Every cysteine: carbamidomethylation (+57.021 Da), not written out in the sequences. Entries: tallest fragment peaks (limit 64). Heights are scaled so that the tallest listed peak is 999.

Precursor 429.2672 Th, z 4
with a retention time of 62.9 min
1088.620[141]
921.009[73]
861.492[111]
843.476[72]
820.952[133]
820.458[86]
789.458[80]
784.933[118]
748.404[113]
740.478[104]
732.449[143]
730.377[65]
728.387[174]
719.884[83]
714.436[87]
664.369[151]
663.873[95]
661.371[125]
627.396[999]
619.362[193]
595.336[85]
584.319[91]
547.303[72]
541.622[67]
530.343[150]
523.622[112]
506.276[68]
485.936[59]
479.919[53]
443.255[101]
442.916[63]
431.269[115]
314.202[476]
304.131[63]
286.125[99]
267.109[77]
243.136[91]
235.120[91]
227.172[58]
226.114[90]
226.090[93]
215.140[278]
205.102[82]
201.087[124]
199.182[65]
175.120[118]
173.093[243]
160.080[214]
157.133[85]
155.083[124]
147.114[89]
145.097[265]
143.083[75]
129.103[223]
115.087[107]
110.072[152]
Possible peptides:
1) IEPHTGLLLLPVQKR (prob. 0.99)
PTMs: none | Elemental formula: C79H136N22O20 | Error: +5.6 ppm | Intensity explained: 40% | Cleavages seen: 8 of 14 | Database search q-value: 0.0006
Matched peaks: imm. H (110.072), y(1) (175.120), a(2) (215.140), b(2) (243.136), y(5) 2+ (314.202), y(3) (431.269), internal PHTGL (506.276), y(4) (530.343), internal PHTGLL (619.362), y(5) (627.396), y(6) (740.478), b(7) (748.404), b(8)-H2O (843.476), b(8) (861.492)

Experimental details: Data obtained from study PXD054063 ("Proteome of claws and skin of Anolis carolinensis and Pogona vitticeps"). The study's record names Anolis carolinensis and Pogona vitticeps. Digestion enzyme: trypsin. MS/MS on Orbitrap Exploris 480, fragmentation by HCD.